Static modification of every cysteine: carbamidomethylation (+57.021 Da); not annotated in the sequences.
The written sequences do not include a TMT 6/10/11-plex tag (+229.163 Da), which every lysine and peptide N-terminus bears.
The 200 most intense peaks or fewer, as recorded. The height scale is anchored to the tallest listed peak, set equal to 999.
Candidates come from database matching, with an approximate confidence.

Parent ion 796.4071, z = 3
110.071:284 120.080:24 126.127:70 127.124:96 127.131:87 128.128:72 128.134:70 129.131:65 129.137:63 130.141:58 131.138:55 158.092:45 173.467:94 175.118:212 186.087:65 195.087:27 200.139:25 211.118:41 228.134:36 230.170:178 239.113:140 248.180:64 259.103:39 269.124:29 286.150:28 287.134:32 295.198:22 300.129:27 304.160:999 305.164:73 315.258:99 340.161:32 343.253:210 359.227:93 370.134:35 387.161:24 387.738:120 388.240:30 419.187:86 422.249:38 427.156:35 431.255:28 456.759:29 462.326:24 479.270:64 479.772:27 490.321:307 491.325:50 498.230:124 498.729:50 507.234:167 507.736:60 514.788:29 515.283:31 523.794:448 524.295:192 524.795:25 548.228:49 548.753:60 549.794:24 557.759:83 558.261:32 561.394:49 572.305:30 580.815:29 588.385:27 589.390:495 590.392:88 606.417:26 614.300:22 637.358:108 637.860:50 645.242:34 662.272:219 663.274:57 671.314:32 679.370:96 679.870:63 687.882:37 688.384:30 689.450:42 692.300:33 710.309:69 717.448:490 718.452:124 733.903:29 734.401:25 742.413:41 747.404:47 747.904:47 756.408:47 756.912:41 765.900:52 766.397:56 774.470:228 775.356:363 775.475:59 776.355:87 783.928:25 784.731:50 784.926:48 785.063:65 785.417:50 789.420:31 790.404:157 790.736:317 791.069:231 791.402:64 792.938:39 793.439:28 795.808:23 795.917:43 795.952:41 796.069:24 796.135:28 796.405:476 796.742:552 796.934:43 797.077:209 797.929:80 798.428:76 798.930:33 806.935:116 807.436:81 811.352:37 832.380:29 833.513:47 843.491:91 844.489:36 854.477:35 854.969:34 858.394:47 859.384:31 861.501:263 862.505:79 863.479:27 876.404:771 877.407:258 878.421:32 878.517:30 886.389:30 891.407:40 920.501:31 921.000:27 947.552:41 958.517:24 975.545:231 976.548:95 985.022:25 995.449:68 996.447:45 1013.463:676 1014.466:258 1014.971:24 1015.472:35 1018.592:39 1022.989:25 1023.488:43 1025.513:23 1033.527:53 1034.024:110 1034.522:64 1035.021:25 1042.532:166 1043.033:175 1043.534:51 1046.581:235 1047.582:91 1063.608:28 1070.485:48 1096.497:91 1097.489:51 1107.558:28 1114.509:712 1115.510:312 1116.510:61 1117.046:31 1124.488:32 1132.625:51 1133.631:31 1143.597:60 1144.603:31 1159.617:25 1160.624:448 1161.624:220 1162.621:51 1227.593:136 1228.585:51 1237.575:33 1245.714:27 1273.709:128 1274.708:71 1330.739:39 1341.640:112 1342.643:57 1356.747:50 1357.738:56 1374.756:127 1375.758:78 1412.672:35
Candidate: IFVQGSNANITHTINEDER
Est. probability: 0.99
Next best: none
Modifications: only the fixed ones; Precursor error: -3.6 ppm; Species: Chaetomium thermophilum; Precursor neutral mass: 2386.199 Da; Stretches of unproven order: none
Peaks accounted for: 304.160 -> y2; 876.404 -> y7; 1114.509 -> y9; 1013.463 -> y8; 796.742 -> precursor^3 isotope; 589.390 -> b3; 717.448 -> b4; 796.405 -> precursor^3; 1160.624 -> b9; 775.356 -> y6; 790.736 -> precursor-NH3^3; 1115.510 -> y9 isotope; 490.321 -> b2; 110.071 -> Imm-H; 861.501 -> b6; 877.407 -> y7 isotope; 1014.466 -> y8 isotope; 1046.581 -> b8; 975.545 -> b7; 791.069 -> precursor-NH3^3 isotope; 774.470 -> b5; 1161.624 -> b9 isotope; 662.272 -> y5; 175.118 -> y1; 343.253 -> b1; 797.077 -> precursor^3 2nd isotope; 230.170 -> intact tag; 1043.033 -> b17^2 isotope; 507.234 -> y8^2; 1042.532 -> b17^2; 790.404 -> precursor-H2O^3; 239.113 -> int TH; 1227.593 -> y10; 1273.709 -> b10; 1374.756 -> b11; 718.452 -> b4 isotope; 498.230 -> y8-H2O^2; 806.935 -> b13^2; 1341.640 -> y11; 1034.024 -> b17-NH3^2; 315.258 -> a1; 127.124 -> tag reporter; 976.548 -> b7 isotope; 1096.497 -> y9-H2O; 1047.582 -> b8 isotope; 843.491 -> b6-H2O; 590.392 -> b3 isotope; 776.355 -> y6 isotope; 127.131 -> tag reporter; 419.187 -> y3; 557.759 -> y9^2; 807.436 -> b13^2 isotope; 862.505 -> b6 isotope; 1375.758 -> b11 isotope; 305.164 -> y2 isotope; 128.128 -> tag reporter; 1274.708 -> b10 isotope; 128.134 -> tag reporter; 126.127 -> tag reporter; 995.449 -> y8-H2O; 186.087 -> int QG; 129.131 -> tag reporter; 1034.522 -> b17-NH3^2 isotope; 791.402 -> precursor-NH3^3 2nd isotope; 129.137 -> tag reporter; 1116.510 -> y9 2nd isotope; 548.753 -> y9-H2O^2; 507.736 -> y8^2 isotope; 1143.597 -> b9-NH3; 775.475 -> b5 isotope; 130.141 -> tag reporter; 1342.643 -> y11 isotope; 663.274 -> y5 isotope; 1357.738 -> b11-NH3; 131.138 -> tag reporter; 1033.527 -> b17-H2O^2; 1132.625 -> a9; 1162.621 -> b9 2nd isotope; 1043.534 -> b17^2 2nd isotope; 491.325 -> b2 isotope; 498.729 -> y8-H2O^2 isotope; 1356.747 -> b11-H2O; 548.228 -> y4; 561.394 -> a3; 747.404 -> b12-H2O^2; 858.394 -> y7-H2O; 756.408 -> b12^2; 747.904 -> b12-H2O^2 isotope; 996.447 -> y8-H2O isotope; 158.092 -> y1-NH3; 1023.488 -> y18^2 isotope; 689.450 -> a4; 211.118 -> int TH-CO; 756.912 -> b12^2 isotope; 947.552 -> a7; 891.407 -> y16-NH3^2; 259.103 -> int GSN; 1018.592 -> a8; 844.489 -> b6-H2O isotope; 228.134 -> int VQ; 1412.672 -> y12; 854.477 -> b14-H2O^2; 1015.472 -> y8 2nd isotope; 645.242 -> y5-NH3; 287.134 -> y2-NH3; 558.261 -> y9^2 isotope; 340.161 -> int THT; 859.384 -> y7-NH3; 920.501 -> b15^2; 1133.631 -> a9 isotope; 1144.603 -> b9-NH3 isotope; 286.150 -> y2-H2O; 300.129 -> int NAN; 863.479 -> b14^2; 1245.714 -> a10; 921.000 -> b15^2 isotope; 1022.989 -> y18^2; 200.139 -> int VQ-CO; 1035.021 -> b17-NH3^2 2nd isotope; 985.022 -> b16^2; 958.517 -> b7-NH3; 462.326 -> a2; 387.161 -> int QGSN; 120.080 -> Imm-F; 614.300 -> y10^2

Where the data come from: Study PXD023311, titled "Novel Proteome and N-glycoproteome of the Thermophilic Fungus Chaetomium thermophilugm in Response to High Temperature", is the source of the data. The sample analysed here came from Thermochaetoides thermophila. Recorded for this sample: strain: CGMCC 3.17990; material: mycelium; medium: CCM medium; time: 3 days growth; temperature: 30, 50 and 55 °C mixed in one TMT set; fraction: 14. Enzyme used for proteolysis: trypsin. Acquisition: HCD on Q Exactive Plus.